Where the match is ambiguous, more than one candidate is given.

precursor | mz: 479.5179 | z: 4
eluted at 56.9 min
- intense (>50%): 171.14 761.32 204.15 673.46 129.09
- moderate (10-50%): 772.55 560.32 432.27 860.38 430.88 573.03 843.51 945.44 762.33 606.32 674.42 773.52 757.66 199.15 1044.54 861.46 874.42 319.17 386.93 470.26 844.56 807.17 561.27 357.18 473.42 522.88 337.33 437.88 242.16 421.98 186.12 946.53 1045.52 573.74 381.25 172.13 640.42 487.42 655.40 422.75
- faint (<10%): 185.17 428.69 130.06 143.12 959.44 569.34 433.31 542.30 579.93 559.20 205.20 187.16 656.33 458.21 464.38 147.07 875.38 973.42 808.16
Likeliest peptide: VVGRDETSDLAVLKIDGK [99%]
Chemical formula: C82H143N23O29 | Share of listed intensity explained: 51% | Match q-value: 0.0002 | Observed mass: 1914.042 Da
Ion assignments: 129.09 y1-H2O; 147.07 y1; 171.14 a2; 186.12 y2-H2O; 199.15 b2; 204.15 y2; 319.17 y3; 337.33 y6 2+; 386.93 y7 2+ or y11 3+; 432.27 y4; 433.31 y4 iso1; 542.30 y5-H2O; 560.32 y5; 561.27 y5 iso1; 579.93 y11 2+; 606.32 y17 3+; 655.40 y6-H2O; 673.46 y6; 674.42 y6 iso1; 772.55 y7; 773.52 y7 iso1; 843.51 y8; 844.56 y8 iso1; 959.44 b9

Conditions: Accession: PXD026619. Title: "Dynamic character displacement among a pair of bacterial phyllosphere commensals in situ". Organisms in this study: Rhizobium sp. Leaf68 and Sphingomonas sp. Leaf257. Proteolysis: trypsin. Recorded with HCD fragmentation (instrument: Orbitrap Fusion). Fragment masses are of low resolution, good to about 0.5 m/z.